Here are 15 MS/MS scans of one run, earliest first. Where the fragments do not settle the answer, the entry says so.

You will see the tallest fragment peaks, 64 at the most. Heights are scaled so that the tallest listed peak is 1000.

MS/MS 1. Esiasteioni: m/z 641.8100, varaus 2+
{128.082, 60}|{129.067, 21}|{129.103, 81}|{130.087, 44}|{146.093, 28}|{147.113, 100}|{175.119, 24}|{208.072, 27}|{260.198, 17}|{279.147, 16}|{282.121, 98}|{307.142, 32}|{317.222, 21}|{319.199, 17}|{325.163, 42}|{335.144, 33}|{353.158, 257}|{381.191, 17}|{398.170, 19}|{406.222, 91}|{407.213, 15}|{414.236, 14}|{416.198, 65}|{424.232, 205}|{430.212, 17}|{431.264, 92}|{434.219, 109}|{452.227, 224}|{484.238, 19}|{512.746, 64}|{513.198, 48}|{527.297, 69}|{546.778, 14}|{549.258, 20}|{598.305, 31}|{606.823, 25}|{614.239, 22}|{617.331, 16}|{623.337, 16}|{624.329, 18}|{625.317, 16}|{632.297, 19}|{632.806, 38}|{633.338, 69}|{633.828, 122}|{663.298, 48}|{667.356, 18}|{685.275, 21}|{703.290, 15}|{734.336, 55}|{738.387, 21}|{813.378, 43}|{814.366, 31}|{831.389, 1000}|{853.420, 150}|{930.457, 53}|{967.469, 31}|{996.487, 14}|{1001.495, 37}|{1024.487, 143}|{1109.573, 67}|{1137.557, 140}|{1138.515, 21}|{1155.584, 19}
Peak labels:
831.389 y8
353.158 b4
452.227 b5
424.232 a5
147.113 y1
282.121 b3
129.103 y1-H2O
416.198 y8²⁺
734.336 y7
930.457 y9
663.298 y6
513.198 internal PANDD
130.087 y1-NH3
813.378 y8-H2O
325.163 a4
632.806 prec-H2O²⁺
1001.495 y10
335.144 b4-H2O
814.366 y8-NH3
129.067 b2
549.258 y5
398.170 internal PAND
381.191 internal GH(ox)AV
319.199 y3
Best candidate: AGH(ox)AVPANDDTAK
ID confidence: 0.90
Next best: none

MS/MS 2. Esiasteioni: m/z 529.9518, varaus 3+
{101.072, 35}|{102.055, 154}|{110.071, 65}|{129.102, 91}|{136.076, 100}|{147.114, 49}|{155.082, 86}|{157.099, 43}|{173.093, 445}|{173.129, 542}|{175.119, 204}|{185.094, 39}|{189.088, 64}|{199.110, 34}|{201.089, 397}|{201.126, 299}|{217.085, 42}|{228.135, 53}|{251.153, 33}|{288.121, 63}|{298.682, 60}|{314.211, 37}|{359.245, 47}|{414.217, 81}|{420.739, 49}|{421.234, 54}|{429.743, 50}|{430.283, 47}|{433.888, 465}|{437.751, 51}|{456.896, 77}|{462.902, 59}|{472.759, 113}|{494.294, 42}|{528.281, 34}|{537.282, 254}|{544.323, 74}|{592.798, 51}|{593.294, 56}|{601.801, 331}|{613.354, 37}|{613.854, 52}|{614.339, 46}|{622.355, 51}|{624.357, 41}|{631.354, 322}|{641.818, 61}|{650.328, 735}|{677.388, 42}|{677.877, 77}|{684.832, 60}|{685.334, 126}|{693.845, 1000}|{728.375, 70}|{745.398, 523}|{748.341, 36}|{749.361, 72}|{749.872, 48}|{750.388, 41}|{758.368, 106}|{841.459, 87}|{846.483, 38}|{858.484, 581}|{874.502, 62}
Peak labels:
175.119 y1
102.055 Imm-E
677.877 y11-NH3²⁺
189.088 a2
874.502 y7
641.818 b11-H2O²⁺
613.854 y10-H2O²⁺ isotope
437.751 y7²⁺
622.355 y10²⁺
217.085 b2
494.294 y8²⁺
677.388 y11-H2O²⁺
613.354 y10-H2O²⁺
101.072 Imm-Q
Best candidate: SEQQQISIEKELR
ID confidence: 0.35
Next best: LKGWEDLGRELDR at M+1 (0.25)
More than one peptide fits the precursor and some of the fragments.

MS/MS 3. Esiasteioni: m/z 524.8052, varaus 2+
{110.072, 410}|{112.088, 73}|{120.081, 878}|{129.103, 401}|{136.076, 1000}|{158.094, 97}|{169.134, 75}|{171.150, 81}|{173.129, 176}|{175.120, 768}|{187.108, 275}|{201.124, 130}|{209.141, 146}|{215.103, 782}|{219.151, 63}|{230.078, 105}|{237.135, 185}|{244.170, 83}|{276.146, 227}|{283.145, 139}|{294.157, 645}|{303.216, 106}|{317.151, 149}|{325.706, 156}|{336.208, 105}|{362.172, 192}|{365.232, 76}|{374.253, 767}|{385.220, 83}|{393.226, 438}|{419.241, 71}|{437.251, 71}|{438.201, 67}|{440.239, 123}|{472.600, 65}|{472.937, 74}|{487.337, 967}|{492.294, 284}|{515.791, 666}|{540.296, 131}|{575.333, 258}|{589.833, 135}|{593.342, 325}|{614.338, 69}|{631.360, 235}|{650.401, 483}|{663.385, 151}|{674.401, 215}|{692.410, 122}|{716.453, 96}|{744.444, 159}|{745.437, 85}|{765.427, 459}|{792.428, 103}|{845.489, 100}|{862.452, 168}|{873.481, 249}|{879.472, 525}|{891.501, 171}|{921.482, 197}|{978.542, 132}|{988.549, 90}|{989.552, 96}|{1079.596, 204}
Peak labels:
120.081 Imm-F
175.120 y1
515.791 prec-NH3²⁺
873.481 b7
631.360 b5
891.501 y7
744.444 b6
663.385 y5
792.428 y6
845.489 a7
158.094 y1-NH3
716.453 a6
385.220 b3
112.088 Imm-R-NH3
437.251 b7²⁺
614.338 b5-NH3
Best candidate: RVEFVLER at M+1
ID confidence: 0.99
Next best: none

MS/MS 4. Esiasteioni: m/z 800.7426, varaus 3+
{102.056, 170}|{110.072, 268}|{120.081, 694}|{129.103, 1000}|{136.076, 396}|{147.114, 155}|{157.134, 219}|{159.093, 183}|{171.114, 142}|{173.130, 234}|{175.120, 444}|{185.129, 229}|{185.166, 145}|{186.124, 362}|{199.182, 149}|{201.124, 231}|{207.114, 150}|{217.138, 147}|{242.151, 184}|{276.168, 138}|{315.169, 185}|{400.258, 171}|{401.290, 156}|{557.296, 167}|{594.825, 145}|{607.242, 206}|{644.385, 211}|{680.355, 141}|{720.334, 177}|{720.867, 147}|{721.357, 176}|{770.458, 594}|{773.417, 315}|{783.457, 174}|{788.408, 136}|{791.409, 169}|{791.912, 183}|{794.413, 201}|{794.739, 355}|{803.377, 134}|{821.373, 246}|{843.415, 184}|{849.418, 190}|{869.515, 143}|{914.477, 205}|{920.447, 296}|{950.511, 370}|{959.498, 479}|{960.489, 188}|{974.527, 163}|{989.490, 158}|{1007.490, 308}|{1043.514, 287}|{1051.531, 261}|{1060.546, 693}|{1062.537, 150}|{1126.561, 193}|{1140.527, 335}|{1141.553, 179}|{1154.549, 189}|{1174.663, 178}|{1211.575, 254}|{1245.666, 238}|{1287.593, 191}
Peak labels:
120.081 Imm-F
1060.546 y8
959.498 y7
175.120 y1
136.076 Imm-Y
186.124 internal GK
794.739 prec-NH3³⁺
773.417 y6
1007.490 b9
920.447 b8
1043.514 y8-NH3
1211.575 b11
821.373 b7
1245.666 y10
173.130 internal TV-CO
201.124 internal TV
794.413 prec-H2O³⁺
1126.561 a10
1154.549 b10
159.093 Imm-W
720.334 b6
102.056 Imm-E
401.290 y3
720.867 b13²⁺
594.825 y9²⁺
803.377 b7-H2O
Best candidate: RGDYDLTVSFGKTWEQDILR at M+1
ID confidence: 0.99
Next best: none

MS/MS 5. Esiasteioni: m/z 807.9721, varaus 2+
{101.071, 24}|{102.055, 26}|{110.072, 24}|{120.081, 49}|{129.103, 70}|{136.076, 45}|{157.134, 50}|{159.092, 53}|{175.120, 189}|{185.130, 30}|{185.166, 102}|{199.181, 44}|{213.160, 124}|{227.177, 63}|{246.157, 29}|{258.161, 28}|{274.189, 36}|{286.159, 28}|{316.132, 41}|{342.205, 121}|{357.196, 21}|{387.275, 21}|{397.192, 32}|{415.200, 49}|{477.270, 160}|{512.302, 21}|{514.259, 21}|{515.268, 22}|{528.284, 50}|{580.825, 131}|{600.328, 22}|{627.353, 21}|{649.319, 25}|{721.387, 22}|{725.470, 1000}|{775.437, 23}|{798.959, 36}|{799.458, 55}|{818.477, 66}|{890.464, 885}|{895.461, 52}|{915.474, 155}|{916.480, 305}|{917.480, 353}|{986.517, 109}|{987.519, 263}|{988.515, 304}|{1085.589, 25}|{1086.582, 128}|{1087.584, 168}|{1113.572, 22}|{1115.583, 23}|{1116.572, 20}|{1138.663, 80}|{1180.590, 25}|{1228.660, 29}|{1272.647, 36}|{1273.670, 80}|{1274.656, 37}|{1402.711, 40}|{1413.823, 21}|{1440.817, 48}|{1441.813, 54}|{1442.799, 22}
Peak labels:
725.470 y6
890.464 b9
988.515 b10 isotope
987.519 b10
175.120 y1
1087.584 a11
477.270 b4
213.160 internal IV
185.166 internal IV-CO
1138.663 y11
227.177 b2
799.458 prec-NH3²⁺
1441.813 b14 isotope
157.134 internal AI-CO
1440.817 b14
199.181 a2
274.189 y2
798.959 prec-H2O²⁺
185.130 internal AI
1228.660 b12
101.071 Imm-Q
1115.583 b11
775.437 b8
387.275 y3
Best candidate: LLLDGGAIDPQLIVR with a sodium ion in place of a proton (+21.982 Da); the site is not settled
ID confidence: 0.90
Next best: none

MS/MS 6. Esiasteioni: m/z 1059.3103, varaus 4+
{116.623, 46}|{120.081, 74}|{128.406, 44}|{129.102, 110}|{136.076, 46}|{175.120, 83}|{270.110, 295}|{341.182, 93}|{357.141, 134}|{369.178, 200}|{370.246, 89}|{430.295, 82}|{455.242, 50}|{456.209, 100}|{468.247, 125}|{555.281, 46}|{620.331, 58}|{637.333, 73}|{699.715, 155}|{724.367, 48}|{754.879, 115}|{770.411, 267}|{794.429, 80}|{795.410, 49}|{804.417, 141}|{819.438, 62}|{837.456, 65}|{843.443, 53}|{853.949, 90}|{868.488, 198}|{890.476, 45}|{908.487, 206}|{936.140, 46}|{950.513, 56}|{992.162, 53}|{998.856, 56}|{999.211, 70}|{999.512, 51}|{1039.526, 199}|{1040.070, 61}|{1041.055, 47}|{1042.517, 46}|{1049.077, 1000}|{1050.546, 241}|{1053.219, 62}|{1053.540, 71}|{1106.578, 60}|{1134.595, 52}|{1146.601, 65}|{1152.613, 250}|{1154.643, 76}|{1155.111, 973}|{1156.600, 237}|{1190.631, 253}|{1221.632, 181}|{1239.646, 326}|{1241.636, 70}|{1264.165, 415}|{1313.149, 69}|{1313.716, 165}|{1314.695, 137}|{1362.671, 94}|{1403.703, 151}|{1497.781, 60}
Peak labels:
1049.077 y19²⁺
1155.111 y21²⁺
1264.165 y23²⁺
1239.646 b12
270.110 internal PGD
770.411 y21³⁺
1190.631 y22²⁺
1152.613 b11
908.487 b9
369.178 b4-H2O
1039.526 b10
868.488 y16²⁺
1221.632 b12-H2O
699.715 y19³⁺
804.417 b16²⁺
357.141 internal SPGD
468.247 internal PGDVV
754.879 b15²⁺
853.949 b17²⁺
175.120 y1
430.295 y3
120.081 Imm-F
637.333 b6
837.456 b8
1146.601 y21-NH3²⁺
819.438 b8-H2O
1040.070 y19-H2O²⁺
1106.578 y20²⁺
1497.781 y28²⁺
620.331 b12²⁺
998.856 y28³⁺
1134.595 b11-H2O
795.410 b16-H2O²⁺
724.367 b7
136.076 Imm-Y
890.476 b9-H2O
Best candidate: EGLSHLSLAMLSPGDVVFAPDPTYPIHTYAPVIAGADVRR at M+1
ID confidence: 0.90
Next best: none

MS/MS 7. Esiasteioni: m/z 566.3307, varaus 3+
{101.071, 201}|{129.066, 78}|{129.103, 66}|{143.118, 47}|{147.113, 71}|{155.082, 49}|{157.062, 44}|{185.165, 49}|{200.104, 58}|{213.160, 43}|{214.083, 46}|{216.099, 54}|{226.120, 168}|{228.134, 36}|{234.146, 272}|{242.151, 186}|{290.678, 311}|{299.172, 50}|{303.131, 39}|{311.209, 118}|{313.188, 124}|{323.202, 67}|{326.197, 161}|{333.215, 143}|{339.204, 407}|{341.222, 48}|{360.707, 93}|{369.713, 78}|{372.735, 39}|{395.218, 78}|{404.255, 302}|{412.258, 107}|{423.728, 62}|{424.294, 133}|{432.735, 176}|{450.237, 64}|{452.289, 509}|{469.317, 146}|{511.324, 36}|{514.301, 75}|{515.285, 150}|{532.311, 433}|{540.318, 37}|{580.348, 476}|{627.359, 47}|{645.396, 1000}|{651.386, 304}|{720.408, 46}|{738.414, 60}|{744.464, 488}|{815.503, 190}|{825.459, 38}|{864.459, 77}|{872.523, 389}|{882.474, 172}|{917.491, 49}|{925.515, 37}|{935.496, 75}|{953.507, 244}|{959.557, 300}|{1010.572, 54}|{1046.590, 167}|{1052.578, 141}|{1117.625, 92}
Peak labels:
645.396 y6
452.289 b5
744.464 y7
580.348 b6
532.311 y5
339.204 b4
872.523 y9
651.386 b7
404.255 y4
959.557 y10
234.146 y2
953.507 b11
101.071 Imm-Q
815.503 y8
242.151 internal LQ
882.474 b10
226.120 b3
1046.590 y11
515.285 y5-NH3
333.215 y3
1052.578 b12
424.294 a5
313.188 internal LQA
311.209 a4
412.258 internal AVLQ
1117.625 y12
129.066 internal GA
864.459 b10-H2O
514.301 y5-H2O
935.496 b11-H2O
147.113 y1
323.202 y6²⁺
129.103 y1-H2O
738.414 b8
200.104 internal QA
216.099 internal SGA
299.172 internal QAV
185.165 internal VL-CO
155.082 b2
341.222 internal VLQ
720.408 b8-H2O
213.160 internal VL
372.735 y7²⁺
303.131 internal ASSG
925.515 a11
228.134 internal GAV
Best candidate: PGALLQASSGAVLQAVSK
ID confidence: 0.99
Next best: none

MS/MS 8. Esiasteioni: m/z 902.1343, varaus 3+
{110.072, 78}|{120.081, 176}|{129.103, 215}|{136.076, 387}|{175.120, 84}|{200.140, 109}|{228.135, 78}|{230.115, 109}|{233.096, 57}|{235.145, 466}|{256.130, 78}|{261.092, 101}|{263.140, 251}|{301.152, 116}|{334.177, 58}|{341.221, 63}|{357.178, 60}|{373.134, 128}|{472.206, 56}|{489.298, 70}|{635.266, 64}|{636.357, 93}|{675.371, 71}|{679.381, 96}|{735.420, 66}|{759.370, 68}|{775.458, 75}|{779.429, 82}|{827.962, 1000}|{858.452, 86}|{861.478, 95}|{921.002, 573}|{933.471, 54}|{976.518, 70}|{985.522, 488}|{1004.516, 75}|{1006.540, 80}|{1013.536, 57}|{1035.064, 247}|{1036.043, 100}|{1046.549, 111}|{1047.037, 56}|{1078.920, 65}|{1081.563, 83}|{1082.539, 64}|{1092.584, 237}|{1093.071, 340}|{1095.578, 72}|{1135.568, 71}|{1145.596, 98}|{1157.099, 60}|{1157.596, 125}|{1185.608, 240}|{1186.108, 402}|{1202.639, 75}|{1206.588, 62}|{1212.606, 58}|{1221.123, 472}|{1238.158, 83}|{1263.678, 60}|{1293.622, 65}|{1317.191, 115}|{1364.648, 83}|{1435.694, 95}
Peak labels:
827.962 y14²⁺
921.002 y15²⁺
985.522 y16²⁺
1221.123 y21²⁺
235.145 a2
1186.108 y20²⁺ isotope
136.076 Imm-Y
263.140 b2
1035.064 y17²⁺
1185.608 y20²⁺
1092.584 y18²⁺
120.081 Imm-F
373.134 internal AGED
1157.596 y19²⁺ isotope
679.381 y11²⁺
175.120 y1
779.429 y13²⁺
228.135 internal VAG
775.458 y6
976.518 y16-H2O²⁺
635.266 b6
1157.099 y19²⁺
357.178 internal VAGE
334.177 b3
1212.606 y21-NH3²⁺
Best candidate: YVAGEDVEWPSLPLAWDRVTPFR at M+1
ID confidence: 0.99
Next best: none

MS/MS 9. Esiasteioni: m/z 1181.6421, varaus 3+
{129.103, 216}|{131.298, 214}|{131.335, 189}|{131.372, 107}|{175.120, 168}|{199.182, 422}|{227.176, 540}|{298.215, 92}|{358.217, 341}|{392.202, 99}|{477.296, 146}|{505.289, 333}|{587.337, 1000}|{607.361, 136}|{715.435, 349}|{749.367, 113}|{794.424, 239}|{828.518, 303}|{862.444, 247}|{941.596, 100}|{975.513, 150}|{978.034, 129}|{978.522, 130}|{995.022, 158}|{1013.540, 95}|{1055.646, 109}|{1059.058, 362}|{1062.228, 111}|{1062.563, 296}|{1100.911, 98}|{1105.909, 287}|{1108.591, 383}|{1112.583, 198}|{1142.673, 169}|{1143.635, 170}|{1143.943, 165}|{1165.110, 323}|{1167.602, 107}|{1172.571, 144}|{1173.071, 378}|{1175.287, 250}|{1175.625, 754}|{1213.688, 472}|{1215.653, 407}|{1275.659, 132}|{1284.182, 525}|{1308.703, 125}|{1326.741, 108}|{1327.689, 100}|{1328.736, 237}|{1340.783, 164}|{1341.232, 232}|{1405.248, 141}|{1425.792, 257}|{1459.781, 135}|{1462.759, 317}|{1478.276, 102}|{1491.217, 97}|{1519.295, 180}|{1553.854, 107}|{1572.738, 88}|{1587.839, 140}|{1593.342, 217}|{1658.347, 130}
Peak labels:
587.337 y5
1175.625 prec-NH3³⁺
227.176 b2
1284.182 y25²⁺
199.182 a2
1215.653 y24²⁺
1108.591 y22²⁺
1059.058 y21²⁺
715.435 y6
358.217 b3
505.289 b4
1165.110 y23²⁺
1462.759 y28²⁺
828.518 y7
1062.563 y30³⁺ isotope
1105.909 y31³⁺
1425.792 b12
1175.287 prec-H2O³⁺
862.444 b7
794.424 y15²⁺
1328.736 y12
1112.583 b9
1519.295 y29²⁺
1142.673 y10
175.120 y1
995.022 y19²⁺
975.513 b8
1405.248 y27²⁺
1587.839 y15
607.361 y11²⁺
1459.781 y13
1275.659 y25-NH3²⁺
1658.347 y31²⁺
978.034 b18²⁺
1308.703 b11-H2O
1062.228 y30³⁺
1055.646 y9
1553.854 b14
1478.276 b28²⁺
941.596 y8
392.202 internal IMF
Best candidate: IIMFIDELHTIVGAGKTDGAMDASNLLKPMLAR at M+1
ID confidence: 0.99
Next best: none

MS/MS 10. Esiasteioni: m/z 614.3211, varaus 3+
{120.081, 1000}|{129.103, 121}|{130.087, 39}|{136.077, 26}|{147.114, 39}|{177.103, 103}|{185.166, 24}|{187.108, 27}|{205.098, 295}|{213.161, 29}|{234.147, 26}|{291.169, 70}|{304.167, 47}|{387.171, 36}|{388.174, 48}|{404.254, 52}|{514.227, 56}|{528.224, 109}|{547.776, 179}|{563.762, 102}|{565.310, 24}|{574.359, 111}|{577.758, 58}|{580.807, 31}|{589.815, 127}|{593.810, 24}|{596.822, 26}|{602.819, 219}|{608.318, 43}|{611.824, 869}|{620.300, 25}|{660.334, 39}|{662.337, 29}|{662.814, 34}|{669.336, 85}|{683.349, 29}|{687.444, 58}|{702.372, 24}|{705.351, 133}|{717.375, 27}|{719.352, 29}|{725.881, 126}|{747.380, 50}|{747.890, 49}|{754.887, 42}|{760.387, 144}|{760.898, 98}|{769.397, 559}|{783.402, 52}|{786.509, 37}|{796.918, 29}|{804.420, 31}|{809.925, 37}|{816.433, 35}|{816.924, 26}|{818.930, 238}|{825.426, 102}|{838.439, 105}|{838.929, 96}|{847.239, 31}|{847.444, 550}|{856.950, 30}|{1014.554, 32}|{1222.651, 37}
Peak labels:
120.081 Imm-F
611.824 y12²⁺
769.397 y15²⁺
847.444 y17²⁺
205.098 b2
818.930 y16²⁺
602.819 y12-H2O²⁺
760.387 y15-H2O²⁺
725.881 y14²⁺
129.103 y1-H2O
574.359 y6
838.439 y17-H2O²⁺
177.103 a2
838.929 y17-NH3²⁺
669.336 y13²⁺
291.169 y3
687.444 y7
404.254 y4
304.167 b3
608.318 prec-H2O³⁺
660.334 y13-H2O²⁺
147.114 y1
130.087 y1-NH3
1222.651 y12
786.509 y8
809.925 y16-H2O²⁺
213.161 internal VI
717.375 y14-NH3²⁺
187.108 internal VS
234.147 y2
185.166 internal VI-CO
Best candidate: FGVSLDPATEVIGLIGSK with a calcium ion in place of two protons (+37.947 Da); the site is not settled
ID confidence: 0.90
Next best: none

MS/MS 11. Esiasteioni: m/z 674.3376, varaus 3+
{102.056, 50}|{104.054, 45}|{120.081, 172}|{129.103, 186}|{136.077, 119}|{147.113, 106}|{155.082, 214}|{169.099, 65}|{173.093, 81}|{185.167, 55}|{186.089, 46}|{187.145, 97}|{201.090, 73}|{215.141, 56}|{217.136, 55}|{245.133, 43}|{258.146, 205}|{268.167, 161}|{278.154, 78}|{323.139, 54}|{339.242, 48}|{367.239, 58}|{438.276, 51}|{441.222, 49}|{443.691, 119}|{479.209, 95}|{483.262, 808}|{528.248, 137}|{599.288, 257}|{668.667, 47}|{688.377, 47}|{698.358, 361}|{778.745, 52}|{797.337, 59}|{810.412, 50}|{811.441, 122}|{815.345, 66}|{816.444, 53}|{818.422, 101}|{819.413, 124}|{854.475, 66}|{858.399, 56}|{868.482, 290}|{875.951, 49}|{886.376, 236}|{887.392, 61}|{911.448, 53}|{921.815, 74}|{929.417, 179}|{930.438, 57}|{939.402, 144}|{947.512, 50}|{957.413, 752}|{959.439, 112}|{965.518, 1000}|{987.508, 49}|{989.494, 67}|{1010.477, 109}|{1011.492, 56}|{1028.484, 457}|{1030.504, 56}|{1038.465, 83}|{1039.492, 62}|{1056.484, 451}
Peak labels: no assignments
Best candidate: not identified

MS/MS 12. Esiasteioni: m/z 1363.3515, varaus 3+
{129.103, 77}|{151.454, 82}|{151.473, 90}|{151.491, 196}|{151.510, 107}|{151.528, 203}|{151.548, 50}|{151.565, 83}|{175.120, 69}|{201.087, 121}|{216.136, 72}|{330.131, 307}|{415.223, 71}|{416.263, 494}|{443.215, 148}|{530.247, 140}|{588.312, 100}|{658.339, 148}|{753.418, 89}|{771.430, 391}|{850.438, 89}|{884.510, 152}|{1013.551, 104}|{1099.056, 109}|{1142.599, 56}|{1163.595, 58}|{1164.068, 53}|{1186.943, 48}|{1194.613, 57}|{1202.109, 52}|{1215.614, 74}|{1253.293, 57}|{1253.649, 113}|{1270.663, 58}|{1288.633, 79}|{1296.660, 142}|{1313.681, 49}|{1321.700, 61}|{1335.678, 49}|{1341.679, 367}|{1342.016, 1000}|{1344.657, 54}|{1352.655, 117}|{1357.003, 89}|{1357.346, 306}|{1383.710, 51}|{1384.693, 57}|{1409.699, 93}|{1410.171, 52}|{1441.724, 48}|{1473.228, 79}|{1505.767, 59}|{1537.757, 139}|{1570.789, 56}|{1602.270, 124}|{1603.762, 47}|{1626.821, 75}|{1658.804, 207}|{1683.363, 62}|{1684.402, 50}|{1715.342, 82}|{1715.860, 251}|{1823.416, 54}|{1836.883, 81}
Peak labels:
1342.016 prec-CH4SO³⁺ isotope
416.263 y4
771.430 b7
1341.679 prec-CH4SO³⁺
330.131 b3
1357.346 prec-NH3³⁺
1658.804 y29²⁺
884.510 b8
658.339 b6
443.215 b4
530.247 b5
1602.270 y28²⁺
201.087 b2
1352.655 y24²⁺
1253.649 b11-NH3
1099.056 y20²⁺
1013.551 b9
588.312 y6
753.418 b7-H2O
850.438 y8
1357.003 prec-H2O³⁺
1715.342 y30²⁺
1473.228 y26²⁺
1288.633 y23²⁺
1626.821 y29-CH4SO²⁺
216.136 internal SK
415.223 a4
175.120 y1
1683.363 y30-CH4SO²⁺
1321.700 y13
1270.663 b11
1142.599 b10
1202.109 b20²⁺
Best candidate: AEEISKIIEEQIQSYEQRVEM(ox)SETGTVLYVGDGIAR at M+1
ID confidence: 0.99
Next best: none

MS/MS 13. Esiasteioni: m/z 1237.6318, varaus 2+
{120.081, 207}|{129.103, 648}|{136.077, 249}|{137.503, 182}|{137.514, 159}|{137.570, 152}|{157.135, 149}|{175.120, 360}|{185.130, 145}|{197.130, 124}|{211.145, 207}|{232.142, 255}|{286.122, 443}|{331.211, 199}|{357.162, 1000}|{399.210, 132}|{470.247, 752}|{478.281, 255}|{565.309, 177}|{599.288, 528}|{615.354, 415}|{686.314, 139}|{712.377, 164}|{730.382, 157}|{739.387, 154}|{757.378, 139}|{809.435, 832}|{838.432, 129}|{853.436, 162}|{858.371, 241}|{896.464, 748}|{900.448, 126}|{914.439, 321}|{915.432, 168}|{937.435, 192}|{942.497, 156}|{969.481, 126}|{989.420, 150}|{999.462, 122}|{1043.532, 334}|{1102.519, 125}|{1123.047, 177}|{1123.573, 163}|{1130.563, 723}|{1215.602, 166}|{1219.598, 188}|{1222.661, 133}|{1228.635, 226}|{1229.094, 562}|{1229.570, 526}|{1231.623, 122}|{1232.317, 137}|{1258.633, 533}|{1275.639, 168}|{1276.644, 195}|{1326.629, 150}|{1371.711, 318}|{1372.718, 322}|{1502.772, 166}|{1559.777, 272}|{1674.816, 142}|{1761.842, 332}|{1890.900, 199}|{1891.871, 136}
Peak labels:
809.435 y7
896.464 y8
1130.563 y10
1258.633 y11
175.120 y1
1043.532 y9
1761.842 y16
1372.718 y12 isotope
1371.711 y12
1559.777 y14
232.142 y2
478.281 y4
120.081 Imm-F
331.211 y3
1890.900 y17
937.435 y17-NH3²⁺
1123.047 y21²⁺
565.309 y5
1502.772 y13
712.377 y6
1674.816 y15
969.481 b10
Best candidate: LP(ox)GLALESDGMLQSFSPFSFVGR at M+3
ID confidence: 0.99
Next best: none

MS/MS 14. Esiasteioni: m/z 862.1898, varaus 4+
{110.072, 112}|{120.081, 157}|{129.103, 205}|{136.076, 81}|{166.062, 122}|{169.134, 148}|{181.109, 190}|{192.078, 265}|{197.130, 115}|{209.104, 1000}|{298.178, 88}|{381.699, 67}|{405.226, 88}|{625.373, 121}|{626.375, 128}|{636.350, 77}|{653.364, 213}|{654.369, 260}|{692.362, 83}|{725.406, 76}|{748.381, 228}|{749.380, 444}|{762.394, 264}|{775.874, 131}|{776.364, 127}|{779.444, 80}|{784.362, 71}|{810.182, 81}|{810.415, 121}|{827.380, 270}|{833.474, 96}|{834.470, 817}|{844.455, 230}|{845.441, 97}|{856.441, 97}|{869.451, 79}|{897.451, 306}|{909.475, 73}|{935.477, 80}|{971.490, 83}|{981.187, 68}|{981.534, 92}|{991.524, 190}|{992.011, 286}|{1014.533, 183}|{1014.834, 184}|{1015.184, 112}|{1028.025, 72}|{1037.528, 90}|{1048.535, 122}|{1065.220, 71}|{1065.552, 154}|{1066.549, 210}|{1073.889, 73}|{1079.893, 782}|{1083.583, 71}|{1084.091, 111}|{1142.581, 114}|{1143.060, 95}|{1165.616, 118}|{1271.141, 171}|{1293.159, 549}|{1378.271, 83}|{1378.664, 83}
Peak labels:
209.104 b2
1293.159 y24²⁺
762.394 y6
748.381 b8
181.109 a2
120.081 Imm-F
1142.581 y21²⁺
110.072 Imm-H
1037.528 y9
405.226 b4
298.178 internal PVT
971.490 y17²⁺
909.475 y7
1028.025 y18²⁺
381.699 y6²⁺
Best candidate: AHPVTGQGLPGFGTAILVNIINEAGAFPTQNFR with a calcium ion in place of two protons (+37.947 Da) (unlocalised)
ID confidence: 0.40
Next best: none

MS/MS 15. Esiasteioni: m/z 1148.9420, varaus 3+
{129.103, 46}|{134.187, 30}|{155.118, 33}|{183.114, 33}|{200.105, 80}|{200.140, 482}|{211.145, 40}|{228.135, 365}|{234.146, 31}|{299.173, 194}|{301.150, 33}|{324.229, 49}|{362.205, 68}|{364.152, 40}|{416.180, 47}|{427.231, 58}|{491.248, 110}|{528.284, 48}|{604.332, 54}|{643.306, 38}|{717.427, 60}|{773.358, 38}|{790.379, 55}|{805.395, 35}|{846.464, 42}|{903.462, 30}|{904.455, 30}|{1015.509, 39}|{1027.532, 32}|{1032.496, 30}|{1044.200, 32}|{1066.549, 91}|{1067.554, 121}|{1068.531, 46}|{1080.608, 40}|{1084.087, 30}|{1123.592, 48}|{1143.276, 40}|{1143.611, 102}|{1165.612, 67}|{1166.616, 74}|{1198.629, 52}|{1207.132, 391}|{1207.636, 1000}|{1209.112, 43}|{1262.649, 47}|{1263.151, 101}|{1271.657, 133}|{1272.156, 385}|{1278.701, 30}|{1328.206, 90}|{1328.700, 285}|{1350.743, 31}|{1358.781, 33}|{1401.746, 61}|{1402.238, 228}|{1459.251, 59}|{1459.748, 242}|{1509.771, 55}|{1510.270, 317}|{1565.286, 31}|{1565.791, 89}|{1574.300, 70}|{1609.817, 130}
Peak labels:
1067.554 y10 isotope
1066.549 y10
1166.616 y11 isotope
1165.612 y11
324.229 b3
129.103 y1-H2O
1080.608 b10
211.145 b2
904.455 y17²⁺
1278.701 y12
Best candidate: IPLLGQEMVVVKLDTDDDLAIVGTEAYEGVIK at M+1
ID confidence: 0.30
Next best: none

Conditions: Organisms in this study: Nitratidesulfovibrio vulgaris str. Hildenborough and Methanococcus maripaludis S2. Protein digestion was performed with trypsin. Fragmentation by HCD; spectra measured on Orbitrap Exploris 480.